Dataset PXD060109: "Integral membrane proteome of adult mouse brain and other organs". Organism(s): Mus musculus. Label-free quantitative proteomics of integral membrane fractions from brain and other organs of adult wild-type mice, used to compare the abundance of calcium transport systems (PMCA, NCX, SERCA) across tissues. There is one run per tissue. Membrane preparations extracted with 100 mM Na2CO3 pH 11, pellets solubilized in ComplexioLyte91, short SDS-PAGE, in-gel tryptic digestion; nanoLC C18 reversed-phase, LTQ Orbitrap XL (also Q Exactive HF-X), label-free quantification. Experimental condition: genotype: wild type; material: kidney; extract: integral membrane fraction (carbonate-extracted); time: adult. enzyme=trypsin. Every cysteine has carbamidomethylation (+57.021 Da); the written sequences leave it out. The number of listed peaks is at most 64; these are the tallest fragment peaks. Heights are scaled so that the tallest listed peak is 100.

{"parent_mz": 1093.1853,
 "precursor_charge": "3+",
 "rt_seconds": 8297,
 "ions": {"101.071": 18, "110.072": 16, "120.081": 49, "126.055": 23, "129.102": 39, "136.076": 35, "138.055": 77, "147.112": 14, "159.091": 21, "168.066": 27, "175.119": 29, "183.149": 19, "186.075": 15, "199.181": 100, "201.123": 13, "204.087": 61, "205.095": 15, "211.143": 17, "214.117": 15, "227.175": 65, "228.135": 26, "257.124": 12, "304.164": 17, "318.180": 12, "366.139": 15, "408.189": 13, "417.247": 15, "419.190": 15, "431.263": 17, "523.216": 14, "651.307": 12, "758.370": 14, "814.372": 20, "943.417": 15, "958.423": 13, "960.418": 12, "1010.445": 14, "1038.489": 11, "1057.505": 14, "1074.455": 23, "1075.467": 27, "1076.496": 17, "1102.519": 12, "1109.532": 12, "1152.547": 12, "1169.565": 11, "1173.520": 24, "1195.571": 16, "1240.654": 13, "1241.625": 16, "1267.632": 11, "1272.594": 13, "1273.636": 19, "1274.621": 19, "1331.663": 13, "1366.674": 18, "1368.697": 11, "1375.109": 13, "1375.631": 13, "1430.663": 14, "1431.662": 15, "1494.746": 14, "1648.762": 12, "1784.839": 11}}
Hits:
1) LIFGVDDESVQQVAQSMGTVVMEYKDNM(+15.99)K [firm]
Mods: oxidation on M28
Formula: C140H225N35O49S3
Theoretical neutral mass: 3276.5353 Da
Intensity explained: 46%
Cleavages seen: 12 of 28
Residues whose order the peaks leave open: F3-G4, V5-M17, G18-T19, N27-M28
Matched peaks: 199.181 is a2; 227.175 is b2; 120.081 is imm. F; 129.102 is y1-H2O; 136.076 is imm. Y; 1075.467 is y8 isotope; 1173.520 is y9; 1074.455 is y8; 814.372 is y6; 101.071 is imm. Q; 304.164 is int FGV; 431.263 is b4; 419.190 is int FGVD; 417.247 is int IFGV; 943.417 is y7; 1431.662 is y12 isotope; 523.216 is y4; 1057.505 is b10-H2O; 147.112 is y1; 1430.663 is y12; 1272.594 is y10; 408.189 is y3; 318.180 is int IFG; 1109.532 is y9-CH4SO; 651.307 is y5